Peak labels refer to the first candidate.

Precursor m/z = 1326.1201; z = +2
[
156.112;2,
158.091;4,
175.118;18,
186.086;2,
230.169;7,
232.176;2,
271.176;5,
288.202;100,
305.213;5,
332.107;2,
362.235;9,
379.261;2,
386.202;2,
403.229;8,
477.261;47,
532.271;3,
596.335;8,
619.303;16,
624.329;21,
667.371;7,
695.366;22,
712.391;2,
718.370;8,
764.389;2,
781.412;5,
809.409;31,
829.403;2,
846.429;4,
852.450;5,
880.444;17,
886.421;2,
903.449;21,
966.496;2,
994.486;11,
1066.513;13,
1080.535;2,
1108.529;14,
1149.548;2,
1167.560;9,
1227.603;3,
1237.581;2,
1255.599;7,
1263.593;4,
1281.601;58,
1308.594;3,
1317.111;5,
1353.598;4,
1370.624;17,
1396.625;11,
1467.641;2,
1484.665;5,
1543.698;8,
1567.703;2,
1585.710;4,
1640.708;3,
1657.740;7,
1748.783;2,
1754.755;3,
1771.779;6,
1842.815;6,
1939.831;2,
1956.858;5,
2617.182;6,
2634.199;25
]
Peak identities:
m/z 175.118: y1+ +R
m/z 288.202: y2+ +L
m/z 403.229: y3+ +D
m/z 532.271: y4+ +E
m/z 619.303: y5+ +S
m/z 718.370: y6+ +V
m/z 846.429: y7+ +Q
m/z 903.449: y8+ +G
m/z 1066.513: y9+ +Y
m/z 1167.560: y10+ +T
m/z 1281.601: y11+ +N
m/z 1396.625: y12+ +D
m/z 1543.698: y13+ +F
m/z 1657.740: y14+ +N
m/z 1771.779: y15+ +N
m/z 1842.815: y16+ +A
m/z 1956.858: y17+ +N
m/z 362.235: b1+ +[+304.2071]-G
m/z 477.261: b2+ +D
m/z 624.329: b3+ +F
m/z 695.366: b4+ +A
m/z 809.409: b5+ +N
m/z 880.444: b6+ +A
m/z 994.486: b7+ +N
m/z 1108.529: b8+ +N
m/z 1255.599: b9+ +F
m/z 1370.624: b10+ +D
m/z 1484.665: b11+ +N
m/z 1585.710: b12+ +T
m/z 1748.783: b13+ +Y
m/z 158.091: y1-NH3+
m/z 271.176: y2-NH3+
m/z 386.202: y3-NH3+
m/z 829.403: y7-NH3+
m/z 886.421: y8-NH3+
m/z 1149.548: y10-H2O+
m/z 1263.593: y11-H2O+
m/z 1640.708: y14-NH3+
m/z 1754.755: y15-NH3+
m/z 1939.831: y17-NH3+
m/z 1237.581: b9-H2O+
m/z 1353.598: b10-NH3+
m/z 1467.641: b11-NH3+
m/z 1567.703: b12-H2O+
m/z 596.335: a3+
m/z 667.371: a4+
m/z 781.412: a5+
m/z 852.450: a6+
m/z 966.496: a7+
m/z 1080.535: a8+
m/z 1227.603: a9+
m/z 1317.111: prec-H2O++
m/z 186.086: AN internal
m/z 332.107: SED internal
m/z 305.213: tag ion
Top candidate: [+304.2071]-GDFANANNFDNTYGQVSEDLR
Est. probability: 0.99
Other candidates: nothing close
Modified residues: a TMTpro tag on the N-terminus
Molecular formula: C107[13C]7H168N30[15N]2O41
Calculated monoisotopic mass: 2650.2220 Da
Share of listed intensity explained: 92%
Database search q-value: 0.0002
Species: Mus musculus

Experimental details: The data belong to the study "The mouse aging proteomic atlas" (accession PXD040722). Taxonomy: Mus musculus. The sample: strain: C57BL/6J; genotype: wild type; mixed in run: ages 6, 15, 24 and 30 months. Protease: trypsin. The mass spectrometer was Orbitrap Fusion Lumos.